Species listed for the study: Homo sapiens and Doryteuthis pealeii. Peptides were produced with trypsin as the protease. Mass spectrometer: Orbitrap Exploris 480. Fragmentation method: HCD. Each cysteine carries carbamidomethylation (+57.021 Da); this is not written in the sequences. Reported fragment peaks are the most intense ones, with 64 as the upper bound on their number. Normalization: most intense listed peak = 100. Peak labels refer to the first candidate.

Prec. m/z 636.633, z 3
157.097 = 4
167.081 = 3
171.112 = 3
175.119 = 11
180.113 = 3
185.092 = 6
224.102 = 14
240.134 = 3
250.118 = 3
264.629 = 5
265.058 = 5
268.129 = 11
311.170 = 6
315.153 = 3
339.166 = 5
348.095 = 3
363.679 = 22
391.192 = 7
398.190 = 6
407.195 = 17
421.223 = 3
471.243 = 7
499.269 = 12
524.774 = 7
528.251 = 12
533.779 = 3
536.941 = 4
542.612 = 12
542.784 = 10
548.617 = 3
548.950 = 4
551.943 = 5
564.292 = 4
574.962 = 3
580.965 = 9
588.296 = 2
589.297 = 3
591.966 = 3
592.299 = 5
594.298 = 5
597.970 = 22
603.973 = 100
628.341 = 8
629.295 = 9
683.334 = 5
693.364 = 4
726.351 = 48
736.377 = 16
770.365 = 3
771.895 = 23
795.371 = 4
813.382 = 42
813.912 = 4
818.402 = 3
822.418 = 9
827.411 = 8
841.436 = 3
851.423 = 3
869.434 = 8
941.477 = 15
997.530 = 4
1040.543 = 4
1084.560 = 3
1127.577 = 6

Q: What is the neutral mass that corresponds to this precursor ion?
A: 1906.877 Da = 3 × (m/z − 1.00728).

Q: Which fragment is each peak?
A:
175.119  y1
391.192  y3
528.251  y4
264.629  y4²⁺
629.295  y5
315.153  y5²⁺
726.351  y6
363.679  y6²⁺
813.382  y7
407.195  y7²⁺
941.477  y8
471.243  y8²⁺
1040.543  y9
1127.577  y10
564.292  y10²⁺
628.341  y11²⁺
736.377  y13²⁺
771.895  y14²⁺
822.418  y15²⁺
548.617  y15³⁺
580.965  y16³⁺
265.058  b2
795.371  y7-H2O
398.190  y7-H2O²⁺
813.912  y15-NH3²⁺
167.081  b2-H3PO4
268.129  b3-H3PO4
348.095  b3-H2O
339.166  b4-H3PO4
683.334  b7-H3PO4
770.365  b8-H3PO4
869.434  b9-H3PO4
997.530  b10-H3PO4
499.269  b10-H3PO4²⁺
1084.560  b11-H3PO4
542.784  b11-H3PO4²⁺
818.402  b16-H3PO4²⁺
603.973  p-H3PO4³⁺
157.097  SP-CO internal
185.092  SP internal
548.950  y15³⁺+i

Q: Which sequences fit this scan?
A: S[Phospho]PTASEKSVKSPTHSER
Match confidence: 0.99